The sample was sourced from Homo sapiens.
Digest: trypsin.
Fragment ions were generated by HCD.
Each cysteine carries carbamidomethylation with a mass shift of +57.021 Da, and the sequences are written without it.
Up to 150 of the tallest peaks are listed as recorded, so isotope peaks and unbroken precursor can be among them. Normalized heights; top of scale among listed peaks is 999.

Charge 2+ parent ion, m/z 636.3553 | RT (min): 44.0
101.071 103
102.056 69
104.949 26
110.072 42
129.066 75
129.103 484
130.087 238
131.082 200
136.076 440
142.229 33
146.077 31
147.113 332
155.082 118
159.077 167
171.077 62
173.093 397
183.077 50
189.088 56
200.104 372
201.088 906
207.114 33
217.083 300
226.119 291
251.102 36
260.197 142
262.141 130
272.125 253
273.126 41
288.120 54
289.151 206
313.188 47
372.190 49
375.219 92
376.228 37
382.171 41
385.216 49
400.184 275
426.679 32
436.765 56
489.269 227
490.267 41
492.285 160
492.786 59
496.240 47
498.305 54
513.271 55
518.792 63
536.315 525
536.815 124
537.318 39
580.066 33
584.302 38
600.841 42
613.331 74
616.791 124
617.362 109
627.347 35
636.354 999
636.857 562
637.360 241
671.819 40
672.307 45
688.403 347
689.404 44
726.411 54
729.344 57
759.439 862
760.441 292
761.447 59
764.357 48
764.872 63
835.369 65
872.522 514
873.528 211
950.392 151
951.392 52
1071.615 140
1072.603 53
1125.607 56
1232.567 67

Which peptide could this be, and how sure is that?
1) AEAQIAAKNLDK 99%

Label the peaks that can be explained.
147.113 -> y1; 262.141 -> y2; 489.269 -> y4; 617.362 -> y5; 688.403 -> y6; 759.439 -> y7; 872.522 -> y8; 436.765 -> y8++; 1071.615 -> y10; 536.315 -> y10++; 600.841 -> y11++; 201.088 -> b2; 272.125 -> b3; 400.184 -> b4; 513.271 -> b5; 584.302 -> b6; 1125.607 -> b11; 129.103 -> y1-H2O; 130.087 -> y1-NH3; 492.285 -> y9-NH3++; 183.077 -> b2-H2O; 382.171 -> b4-H2O; 496.240 -> b5-NH3; 173.093 -> a2; 372.190 -> a4; 627.347 -> precursor-H2O++; 636.354 -> precursor++; 200.104 -> internal-AQ; 313.188 -> internal-AQI; 101.071 -> imm(Q); 102.056 -> imm(E); 273.126 -> b3 iso1; 492.786 -> y9-NH3++ iso1; 536.815 -> y10++ iso1; 537.318 -> y10++ iso2; 636.857 -> precursor++ iso1; 637.360 -> precursor++ iso2; 689.404 -> y6 iso1; 760.441 -> y7 iso1; 761.447 -> y7 iso2; 873.528 -> y8 iso1

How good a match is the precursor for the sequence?
Calculated m/z 636.3513 implies an error of +6.2 ppm.

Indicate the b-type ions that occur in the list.
b2, b3, b4, b5, b6 and b11.